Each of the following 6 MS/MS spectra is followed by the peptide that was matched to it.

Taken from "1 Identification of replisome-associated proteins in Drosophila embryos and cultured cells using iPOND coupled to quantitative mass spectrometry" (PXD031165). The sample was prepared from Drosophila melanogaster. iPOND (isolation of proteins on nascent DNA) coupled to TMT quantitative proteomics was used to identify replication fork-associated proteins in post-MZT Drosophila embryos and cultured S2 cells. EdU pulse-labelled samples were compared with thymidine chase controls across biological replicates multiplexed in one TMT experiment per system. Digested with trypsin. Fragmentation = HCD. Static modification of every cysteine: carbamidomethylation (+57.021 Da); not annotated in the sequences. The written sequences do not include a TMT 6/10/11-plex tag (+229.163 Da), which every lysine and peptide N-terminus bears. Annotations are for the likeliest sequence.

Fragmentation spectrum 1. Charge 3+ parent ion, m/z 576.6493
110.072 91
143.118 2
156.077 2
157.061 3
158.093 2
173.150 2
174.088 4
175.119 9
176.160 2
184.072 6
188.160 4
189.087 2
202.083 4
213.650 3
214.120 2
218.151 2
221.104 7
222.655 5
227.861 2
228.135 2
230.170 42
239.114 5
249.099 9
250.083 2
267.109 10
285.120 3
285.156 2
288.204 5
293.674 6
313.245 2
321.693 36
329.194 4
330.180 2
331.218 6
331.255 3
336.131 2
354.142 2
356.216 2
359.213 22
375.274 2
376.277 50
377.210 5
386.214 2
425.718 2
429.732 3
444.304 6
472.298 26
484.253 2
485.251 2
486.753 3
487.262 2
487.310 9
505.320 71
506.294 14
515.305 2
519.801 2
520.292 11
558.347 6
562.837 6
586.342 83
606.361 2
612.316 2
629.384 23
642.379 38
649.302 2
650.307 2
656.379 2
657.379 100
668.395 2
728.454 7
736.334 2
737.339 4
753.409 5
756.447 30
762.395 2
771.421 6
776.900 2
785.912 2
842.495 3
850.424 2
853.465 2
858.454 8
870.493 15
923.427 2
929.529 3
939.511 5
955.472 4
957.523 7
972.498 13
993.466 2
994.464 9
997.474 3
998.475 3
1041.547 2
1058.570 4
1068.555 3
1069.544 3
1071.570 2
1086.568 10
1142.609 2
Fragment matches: 657.379 -> b4+; 110.072 -> immonium H; 586.342 -> b3+; 505.320 -> y2+; 376.277 -> y1+; 230.170 -> intact tag; 642.379 -> y3+; 321.693 -> y3++; 756.447 -> b5+; 472.298 -> b2+; 629.384 -> a4+; 359.213 -> b1+; 870.493 -> b6+; 972.498 -> y6+; 267.109 -> int(EH); 1086.568 -> b8+; 487.310 -> y2-H2O+; 249.099 -> int(EH-H2O); 858.454 -> y5+; 728.454 -> a5+; 957.523 -> b7+; 331.218 -> a1+; 771.421 -> y4+; 184.072 -> int(NS-H2O); 558.347 -> a3+; 444.304 -> a2+; 377.210 -> y4-H2O++; 939.511 -> b7-H2O+; 239.114 -> int(EH-CO); 753.409 -> y4-H2O+; 1058.570 -> a8+; 202.083 -> int(NS); 955.472 -> y6-NH3+; 174.088 -> int(NS-CO); 1068.555 -> b8-H2O+; 842.495 -> a6+; 486.753 -> y6++; 429.732 -> y5++; 1069.544 -> b8-NH3+; 929.529 -> a7+; 1071.570 -> y7+; 228.135 -> int(IN); 214.120 -> int(VN); 853.465 -> b6-NH3+; 336.131 -> int(SEH-H2O); 354.142 -> int(SEH); 612.316 -> b9++; 386.214 -> y4++; 285.156 -> int(NAV); 1142.609 -> y8+
Possible sequences:
1. EINAVNSEHEK (99%)

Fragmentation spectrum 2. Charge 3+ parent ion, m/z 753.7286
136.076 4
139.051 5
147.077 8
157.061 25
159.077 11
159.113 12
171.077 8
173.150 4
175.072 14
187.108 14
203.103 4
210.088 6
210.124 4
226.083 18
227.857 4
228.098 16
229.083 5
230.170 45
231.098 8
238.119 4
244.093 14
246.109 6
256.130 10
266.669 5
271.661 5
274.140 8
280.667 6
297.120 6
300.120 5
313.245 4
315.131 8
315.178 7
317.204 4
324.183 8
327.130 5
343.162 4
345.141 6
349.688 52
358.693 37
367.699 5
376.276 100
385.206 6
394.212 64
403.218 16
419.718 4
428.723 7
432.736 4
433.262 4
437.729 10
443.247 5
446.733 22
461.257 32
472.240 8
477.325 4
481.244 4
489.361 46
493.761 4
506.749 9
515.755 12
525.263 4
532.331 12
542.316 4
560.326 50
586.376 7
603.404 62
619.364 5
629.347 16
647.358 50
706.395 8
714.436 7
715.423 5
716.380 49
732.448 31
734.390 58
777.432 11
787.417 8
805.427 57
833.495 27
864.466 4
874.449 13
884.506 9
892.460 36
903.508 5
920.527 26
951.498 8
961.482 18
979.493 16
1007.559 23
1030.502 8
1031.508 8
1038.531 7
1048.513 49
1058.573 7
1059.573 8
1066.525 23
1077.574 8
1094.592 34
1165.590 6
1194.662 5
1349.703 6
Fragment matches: 376.276 -> y1+; 603.404 -> y3+; 734.390 -> b6+; 805.427 -> b7+; 560.326 -> b4+; 647.358 -> b5+; 716.380 -> b6-H2O+; 1048.513 -> b10-H2O+; 489.361 -> y2+; 230.170 -> intact tag; 892.460 -> b8+; 1094.592 -> y8+; 461.257 -> b3+; 732.448 -> y4+; 833.495 -> y5+; 920.527 -> y6+; 157.061 -> int(SS-H2O); 1066.525 -> b10+; 1007.559 -> y7+; 226.083 -> int(EN-H2O); 961.482 -> b9-H2O+; 979.493 -> b9+; 228.098 -> int(SSA-H2O); 629.347 -> b5-H2O+; 187.108 -> int(SV); 175.072 -> int(SS); 244.093 -> int(EN); 874.449 -> b8-H2O+; 532.331 -> a4+; 159.113 -> int(SV-CO); 159.077 -> int(SA); 777.432 -> a7+; 256.130 -> int(SVS-H2O); 231.098 -> int(TE); 787.417 -> b7-H2O+; 147.077 -> int(SS-CO); 706.395 -> a6+; 951.498 -> a9+; 1077.574 -> y8-NH3+; 274.140 -> int(SVS); 1038.531 -> a10+; 586.376 -> y3-NH3+; 714.436 -> y4-H2O+; 1349.703 -> y11-H2O+; 345.141 -> int(TEN); 1165.590 -> b11+; 246.109 -> int(SSA); 327.130 -> int(TEN-H2O); 443.247 -> b3-H2O+; 903.508 -> y6-NH3+; 715.423 -> y4-NH3+; 619.364 -> a5+; 542.316 -> b4-H2O+; 864.466 -> a8+; 317.204 -> b1+; 203.103 -> int(TE-CO); 433.262 -> a3+
Possible sequences:
1. SGSVSSASSSVSSSTENLK (99%)

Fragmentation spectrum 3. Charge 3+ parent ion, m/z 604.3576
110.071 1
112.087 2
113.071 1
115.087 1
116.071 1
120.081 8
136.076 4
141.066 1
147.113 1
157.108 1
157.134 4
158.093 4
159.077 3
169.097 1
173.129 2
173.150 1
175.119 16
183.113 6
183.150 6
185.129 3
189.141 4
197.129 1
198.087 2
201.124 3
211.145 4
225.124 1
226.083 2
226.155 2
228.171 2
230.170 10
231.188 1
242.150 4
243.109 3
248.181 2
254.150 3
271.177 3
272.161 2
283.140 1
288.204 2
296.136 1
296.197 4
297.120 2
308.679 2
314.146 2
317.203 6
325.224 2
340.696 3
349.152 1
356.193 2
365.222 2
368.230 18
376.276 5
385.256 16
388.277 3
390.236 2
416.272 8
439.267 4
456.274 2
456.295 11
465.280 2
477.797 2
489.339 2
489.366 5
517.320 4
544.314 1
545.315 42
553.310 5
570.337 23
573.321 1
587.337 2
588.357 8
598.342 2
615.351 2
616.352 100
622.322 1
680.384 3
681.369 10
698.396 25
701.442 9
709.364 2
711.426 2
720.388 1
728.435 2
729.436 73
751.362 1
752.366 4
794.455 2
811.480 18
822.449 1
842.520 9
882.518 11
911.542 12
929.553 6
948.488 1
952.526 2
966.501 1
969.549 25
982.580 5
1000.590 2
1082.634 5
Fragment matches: 616.352 -> b4+; 729.436 -> b5+; 545.315 -> b3+; 698.396 -> y6+; 969.549 -> y9+; 570.337 -> y5+; 811.480 -> y7+; 368.230 -> y3-NH3+; 175.119 -> y1+; 385.256 -> y3+; 911.542 -> b7-H2O+; 882.518 -> y8+; 456.295 -> y4+; 230.170 -> intact tag; 681.369 -> y6-NH3+; 701.442 -> a5+; 842.520 -> b6+; 416.272 -> b2+; 588.357 -> a4+; 929.553 -> b7+; 183.150 -> int(PL-CO); 183.113 -> int(LS-H2O); 317.203 -> b1+; 982.580 -> b8-H2O+; 553.310 -> y5-NH3+; 1082.634 -> y10+; 242.150 -> int(LQ); 517.320 -> a3+; 211.145 -> int(PL); 158.093 -> y1-NH3+; 157.134 -> int(AL-CO); 439.267 -> y4-NH3+; 159.077 -> int(SA); 201.124 -> int(LS); 254.150 -> int(LSA-H2O); 185.129 -> int(AL); 388.277 -> a2+; 243.109 -> int(QN); 271.177 -> y2-NH3+; 952.526 -> y9-NH3+; 288.204 -> y2+; 794.455 -> y7-NH3+; 112.087 -> immonium R-NH3; 711.426 -> b5-H2O+; 272.161 -> int(LSA); 1000.590 -> b8+; 314.146 -> int(QNA); 173.129 -> int(LS-CO); 356.193 -> int(LQN); 598.342 -> b4-H2O+; 169.097 -> int(AP); 141.066 -> int(SA-H2O); 157.108 -> y1-H2O+; 283.140 -> int(NAP)
Possible sequences:
1. SVEALLSALQNAPLR (99%)

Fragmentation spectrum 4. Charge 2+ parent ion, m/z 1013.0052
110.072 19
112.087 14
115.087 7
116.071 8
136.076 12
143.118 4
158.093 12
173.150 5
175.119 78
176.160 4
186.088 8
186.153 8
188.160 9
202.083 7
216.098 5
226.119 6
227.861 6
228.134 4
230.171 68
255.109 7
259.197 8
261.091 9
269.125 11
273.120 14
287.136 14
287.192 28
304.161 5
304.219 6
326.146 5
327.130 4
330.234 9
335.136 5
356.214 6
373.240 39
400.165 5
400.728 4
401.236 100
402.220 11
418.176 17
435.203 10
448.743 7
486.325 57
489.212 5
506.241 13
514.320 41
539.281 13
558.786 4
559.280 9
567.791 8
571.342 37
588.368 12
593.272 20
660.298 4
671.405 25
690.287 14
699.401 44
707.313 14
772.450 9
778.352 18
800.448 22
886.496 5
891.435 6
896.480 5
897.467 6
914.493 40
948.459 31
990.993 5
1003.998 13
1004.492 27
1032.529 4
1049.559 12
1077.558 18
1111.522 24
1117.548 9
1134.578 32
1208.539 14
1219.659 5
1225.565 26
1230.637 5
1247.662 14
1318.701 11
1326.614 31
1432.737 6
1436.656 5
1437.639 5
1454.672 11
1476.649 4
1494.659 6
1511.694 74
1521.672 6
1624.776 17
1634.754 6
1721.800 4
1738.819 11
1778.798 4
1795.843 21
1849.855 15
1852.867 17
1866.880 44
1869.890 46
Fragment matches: 401.236 -> b2+; 175.119 -> y1+; 1511.694 -> y14+; 230.171 -> intact tag; 486.325 -> a3+; 699.401 -> b5+; 514.320 -> b3+; 914.493 -> b7+; 373.240 -> a2+; 571.342 -> b4+; 1134.578 -> b9+; 1326.614 -> y12+; 948.459 -> y9+; 287.192 -> b1+; 1004.492 -> precursor-NH3++; 1225.565 -> y11+; 671.405 -> a5+; 1111.522 -> y10+; 800.448 -> b6+; 593.272 -> y5+; 1077.558 -> b8+; 778.352 -> y7+; 1624.776 -> y15+; 418.176 -> y3-NH3+; 287.136 -> y2-NH3+; 273.120 -> int(ANS); 1247.662 -> b10+; 690.287 -> y6-NH3+; 112.087 -> immonium R-NH3; 1208.539 -> y11-NH3+; 707.313 -> y6+; 1003.998 -> precursor-H2O++; 506.241 -> y4+; 158.093 -> y1-NH3+; 1049.559 -> a8+; 136.076 -> immonium Y; 1318.701 -> b11+; 1454.672 -> y13+; 1738.819 -> y16+; 435.203 -> y3+; 261.091 -> int(ME); 772.450 -> a6+; 1117.548 -> b9-NH3+; 186.088 -> int(GQ); 259.197 -> a1+; 202.083 -> int(NS); 255.109 -> int(ANS-H2O); 1494.659 -> y14-NH3+; 1432.737 -> b12+; 891.435 -> y8+; 897.467 -> b7-NH3+; 886.496 -> a7+; 216.098 -> int(TN); 1219.659 -> a10+; 304.161 -> y2+; 1230.637 -> b10-NH3+; 1437.639 -> y13-NH3+; 896.480 -> b7-H2O+; 489.212 -> y4-NH3+; 335.136 -> int(NYG); 1436.656 -> y13-H2O+; 228.134 -> int(NI); 1721.800 -> y16-NH3+
Possible sequences:
1. GNIGQTNYGLANSAMER (99%)

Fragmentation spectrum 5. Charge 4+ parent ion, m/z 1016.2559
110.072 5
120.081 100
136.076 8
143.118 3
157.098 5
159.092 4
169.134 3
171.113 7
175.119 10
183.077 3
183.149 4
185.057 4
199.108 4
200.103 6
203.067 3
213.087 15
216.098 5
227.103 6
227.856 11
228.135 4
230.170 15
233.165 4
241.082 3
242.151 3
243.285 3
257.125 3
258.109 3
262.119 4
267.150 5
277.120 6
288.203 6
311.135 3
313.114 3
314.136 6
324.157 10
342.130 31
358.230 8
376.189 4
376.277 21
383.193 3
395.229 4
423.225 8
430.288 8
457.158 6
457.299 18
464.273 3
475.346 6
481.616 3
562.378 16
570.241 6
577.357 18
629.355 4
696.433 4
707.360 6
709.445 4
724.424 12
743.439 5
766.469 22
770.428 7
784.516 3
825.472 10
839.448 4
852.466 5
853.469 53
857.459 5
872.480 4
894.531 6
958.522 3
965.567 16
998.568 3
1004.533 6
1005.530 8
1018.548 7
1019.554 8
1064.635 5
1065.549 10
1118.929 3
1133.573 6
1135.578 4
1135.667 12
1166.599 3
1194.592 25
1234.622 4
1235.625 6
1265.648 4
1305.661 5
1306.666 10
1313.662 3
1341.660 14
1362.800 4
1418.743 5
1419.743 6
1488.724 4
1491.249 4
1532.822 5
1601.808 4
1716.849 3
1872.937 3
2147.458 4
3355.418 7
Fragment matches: 120.081 -> immonium F; 853.469 -> b5+; 342.130 -> int(EPD); 1194.592 -> b8+; 766.469 -> y5+; 376.277 -> y1+; 577.357 -> b3+; 965.567 -> y7+; 562.378 -> y3+; 230.170 -> intact tag; 213.087 -> int(PD); 1341.660 -> b9+; 1135.667 -> y9+; 724.424 -> b4+; 1065.549 -> b7+; 825.472 -> a5+; 430.288 -> b2+; 171.113 -> int(GI); 570.241 -> int(PEDLD); 227.103 -> int(EP); 894.531 -> y6+; 277.120 -> int(FE); 457.158 -> int(DPED); 475.346 -> y2+; 200.103 -> int(AQ); 1064.635 -> y8+; 199.108 -> int(EP-CO); 1601.808 -> b11+; 696.433 -> a4+; 1488.724 -> b10+; 228.135 -> int(GGI); 376.189 -> int(FID); 709.445 -> y4+; 1362.800 -> y12+; 1716.849 -> b12+; 1313.662 -> a9+; 257.125 -> int(AQG); 242.151 -> int(GIA); 143.118 -> int(GI-CO); 1166.599 -> a8+
Possible sequences:
1. SLFFEPDEFFIDPEDLDDNANGGIAVAQGFSVK (99%)

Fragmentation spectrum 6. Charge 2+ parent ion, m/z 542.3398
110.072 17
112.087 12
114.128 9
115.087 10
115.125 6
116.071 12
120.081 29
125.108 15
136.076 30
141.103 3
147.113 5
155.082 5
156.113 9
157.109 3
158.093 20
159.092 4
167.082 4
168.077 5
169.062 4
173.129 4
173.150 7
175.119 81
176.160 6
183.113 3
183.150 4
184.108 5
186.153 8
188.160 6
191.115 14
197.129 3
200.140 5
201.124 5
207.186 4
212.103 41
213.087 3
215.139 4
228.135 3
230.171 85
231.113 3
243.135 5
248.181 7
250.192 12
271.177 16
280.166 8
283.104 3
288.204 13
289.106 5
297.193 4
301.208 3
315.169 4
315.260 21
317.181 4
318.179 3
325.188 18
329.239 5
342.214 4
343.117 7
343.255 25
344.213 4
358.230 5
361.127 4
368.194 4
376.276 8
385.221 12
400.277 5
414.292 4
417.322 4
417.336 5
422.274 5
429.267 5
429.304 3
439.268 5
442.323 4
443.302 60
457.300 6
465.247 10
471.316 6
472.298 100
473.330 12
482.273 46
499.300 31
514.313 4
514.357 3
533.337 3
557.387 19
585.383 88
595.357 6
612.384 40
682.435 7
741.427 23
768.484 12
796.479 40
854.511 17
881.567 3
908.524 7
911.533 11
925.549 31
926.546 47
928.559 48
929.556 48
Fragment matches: 472.298 -> b2+; 585.383 -> b3+; 230.171 -> intact tag; 175.119 -> y1+; 482.273 -> y4-NH3+; 212.103 -> int(PN); 612.384 -> y5+; 796.479 -> b5+; 499.300 -> y4+; 343.255 -> b1+; 741.427 -> y6+; 315.260 -> a1+; 158.093 -> y1-NH3+; 557.387 -> a3+; 325.188 -> int(IPN); 271.177 -> y2-NH3+; 288.204 -> y2+; 385.221 -> y3-NH3+; 112.087 -> immonium R-NH3; 768.484 -> a5+; 682.435 -> b4+; 595.357 -> y5-NH3+; 200.140 -> int(NI-CO); 184.108 -> int(PN-CO); 243.135 -> int(EI); 215.139 -> int(EI-CO); 228.135 -> int(NI); 157.109 -> y1-H2O+; 533.337 -> precursor-H2O++
Possible sequences:
1. LEIPNIR (99%)